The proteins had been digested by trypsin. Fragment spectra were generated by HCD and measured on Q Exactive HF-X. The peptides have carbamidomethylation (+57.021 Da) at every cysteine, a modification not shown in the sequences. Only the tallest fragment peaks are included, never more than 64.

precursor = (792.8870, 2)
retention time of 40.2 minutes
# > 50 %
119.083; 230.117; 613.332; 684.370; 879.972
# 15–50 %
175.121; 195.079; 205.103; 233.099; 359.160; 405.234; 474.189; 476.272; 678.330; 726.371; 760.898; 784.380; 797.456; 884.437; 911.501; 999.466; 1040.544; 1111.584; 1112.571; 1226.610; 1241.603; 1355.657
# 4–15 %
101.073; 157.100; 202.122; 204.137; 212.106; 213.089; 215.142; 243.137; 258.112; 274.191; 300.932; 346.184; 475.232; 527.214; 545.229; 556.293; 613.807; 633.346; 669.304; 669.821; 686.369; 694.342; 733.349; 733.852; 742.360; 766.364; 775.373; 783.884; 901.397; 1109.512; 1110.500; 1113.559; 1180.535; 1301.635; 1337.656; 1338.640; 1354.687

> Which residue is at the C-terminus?
R = arginine.

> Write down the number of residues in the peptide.
It contains 14 residues.

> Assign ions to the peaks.
y1	175.121
y2	274.191
y3	405.234
y4	476.272
y5	613.332
y6	684.370
y7	797.456
y8	911.501
y9	1040.544
y10	1111.584
y10^2+	556.293
y11	1226.610
y11^2+	613.807
y12	1355.657
y12^2+	678.330
y13^2+	742.360
b2	230.117
b3	359.160
b4	474.189
b5	545.229
b8	901.397
b11	1180.535
y12-H2O	1337.656
y12-NH3	1338.640
y12-NH3^2+	669.821
y13-NH3^2+	733.852
b2-H2O	212.106
b2-NH3	213.089
b5-H2O	527.214
a2	202.122
prec-H2O^2+	783.884
prec-NH3^2+	784.380
int(QE)	258.112
imm. Q	101.073

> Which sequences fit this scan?
TQEDAENLAHAMVR
Conf.: 99%

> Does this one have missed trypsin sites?
Missed cleavages: none.

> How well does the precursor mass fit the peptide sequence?
With a calculated m/z of 792.8754, the error comes to +14.7 ppm.